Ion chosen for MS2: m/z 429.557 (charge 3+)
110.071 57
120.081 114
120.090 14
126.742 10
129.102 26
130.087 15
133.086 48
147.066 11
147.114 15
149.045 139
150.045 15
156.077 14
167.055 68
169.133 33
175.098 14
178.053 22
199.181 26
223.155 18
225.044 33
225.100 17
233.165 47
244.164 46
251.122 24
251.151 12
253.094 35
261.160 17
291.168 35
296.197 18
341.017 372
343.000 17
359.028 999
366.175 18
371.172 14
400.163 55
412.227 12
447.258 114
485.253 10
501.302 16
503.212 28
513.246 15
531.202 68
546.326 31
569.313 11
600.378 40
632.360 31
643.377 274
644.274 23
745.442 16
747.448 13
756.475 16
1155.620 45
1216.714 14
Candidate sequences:
1. MFDHIPVGVGSK [99%]
Calculated monoisotopic mass: 1285.6489 Da
Protein: RNA-splicing ligase RtcB homolog (RTCB, Q9Y3I0)
Protein positions: 147-158
Organism: Homo sapiens
Precursor neutral mass: 1285.649 Da
Order not fixed by the main ion series: F2-H4, G8-V9, G10-S11
Peaks accounted for: imm H = 110.071, imm F = 120.081, y(1)-H2O = 129.102, y(1)-NH3 = 130.087, y(1) = 147.114, a(2) = 251.122, y(3) = 291.168, b(6)++ = 371.172, internal FDH = 400.163, y(5) = 447.258, a(4) = 503.212, internal FDHI = 513.246, b(4) = 531.202, y(6) = 546.326, y(11)-H2O++ = 569.313, y(7) = 643.377, y(8) = 756.475, y(11) = 1155.620

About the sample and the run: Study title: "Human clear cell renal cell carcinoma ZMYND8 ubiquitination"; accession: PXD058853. Taxonomy: Homo sapiens. The study asks how the ubiquitin ligase adaptor SPOP modifies ZMYND8 in clear cell renal cell carcinoma and drives mTOR inhibitor resistance. For this dataset, tagged ZMYND8 was co-expressed with ubiquitin and SPOP in 293T cells and immunopurified (anti-HA or anti-Flag) to map ubiquitination sites. Experimental condition: strain: HEK293T; material: cell lysate immunoprecipitate; genotype: overexpression of tagged ZMYND8, ubiquitin and SPOP. Digestion of the proteins employed trypsin. Measurements were performed with LTQ Orbitrap Elite as the instrument. These are deconvoluted peaks, so an ion of higher charge, the precursor included, can appear at its 1+ m/z.